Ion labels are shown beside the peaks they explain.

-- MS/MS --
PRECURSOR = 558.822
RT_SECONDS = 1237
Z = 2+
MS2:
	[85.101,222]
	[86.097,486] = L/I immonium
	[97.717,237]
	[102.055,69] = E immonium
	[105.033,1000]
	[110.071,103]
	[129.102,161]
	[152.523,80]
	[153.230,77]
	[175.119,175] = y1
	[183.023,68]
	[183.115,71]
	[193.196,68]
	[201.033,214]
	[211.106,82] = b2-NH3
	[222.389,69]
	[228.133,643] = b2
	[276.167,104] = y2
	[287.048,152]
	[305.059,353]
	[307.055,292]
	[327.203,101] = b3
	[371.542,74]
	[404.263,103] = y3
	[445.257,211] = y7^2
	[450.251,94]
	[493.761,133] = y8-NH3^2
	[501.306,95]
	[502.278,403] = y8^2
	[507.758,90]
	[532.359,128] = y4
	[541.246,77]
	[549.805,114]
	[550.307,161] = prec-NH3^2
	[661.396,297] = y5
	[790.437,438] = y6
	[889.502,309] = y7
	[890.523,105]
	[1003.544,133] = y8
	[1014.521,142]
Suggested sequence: LNVEEKKTR (confidence 0.99)
Elemental formula: C47H85N15O16
Monoisotopic mass: 1115.6299 Da
Intensity explained: 50%
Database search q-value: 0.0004
Residues whose order the peaks leave open: none

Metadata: Organisms in this study: Homo sapiens and Mus musculus. The peptides result from digestion with trypsin. Instrument | Q Exactive.